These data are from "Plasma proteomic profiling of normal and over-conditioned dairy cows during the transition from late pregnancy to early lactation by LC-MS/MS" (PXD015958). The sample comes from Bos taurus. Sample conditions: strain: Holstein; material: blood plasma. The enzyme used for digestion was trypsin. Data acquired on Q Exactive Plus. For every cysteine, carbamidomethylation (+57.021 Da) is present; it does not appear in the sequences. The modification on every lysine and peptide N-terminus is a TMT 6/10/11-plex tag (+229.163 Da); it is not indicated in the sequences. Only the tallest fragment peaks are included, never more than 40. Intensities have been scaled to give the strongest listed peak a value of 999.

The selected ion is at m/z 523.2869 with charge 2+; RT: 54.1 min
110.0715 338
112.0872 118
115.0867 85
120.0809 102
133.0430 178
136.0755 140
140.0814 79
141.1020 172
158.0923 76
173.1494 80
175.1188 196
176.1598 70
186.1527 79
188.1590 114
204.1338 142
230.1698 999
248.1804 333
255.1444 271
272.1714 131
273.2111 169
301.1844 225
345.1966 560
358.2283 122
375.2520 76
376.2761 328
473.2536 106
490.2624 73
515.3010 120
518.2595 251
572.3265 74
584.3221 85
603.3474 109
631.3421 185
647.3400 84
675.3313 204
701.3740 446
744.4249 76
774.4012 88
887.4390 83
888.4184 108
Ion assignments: [(112.0872, "R-NH3 immonium"), (133.0430, "C(cam) immonium"), (158.0923, "y1-NH3"), (175.1188, "y1"), (230.1698, "cleaved tag"), (255.1444, "y2-NH3"), (272.1714, "y2"), (345.1966, "b1"), (515.3010, "b3"), (647.3400, "a4"), (675.3313, "b4"), (701.3740, "y6"), (774.4012, "b5")]
Sequence: N(deam)GLCVPR, firm
PTMs: deamidation on N1; Chemical formula: C41[13C]4H77N12[15N]O13S; Calculated monoisotopic mass: 1044.5589 Da; Source protein: Apolipoprotein M (APOM, F1MYX2); Position in protein: 120-126; Organism: Bos taurus; Residues whose order the peaks leave open: G2-L3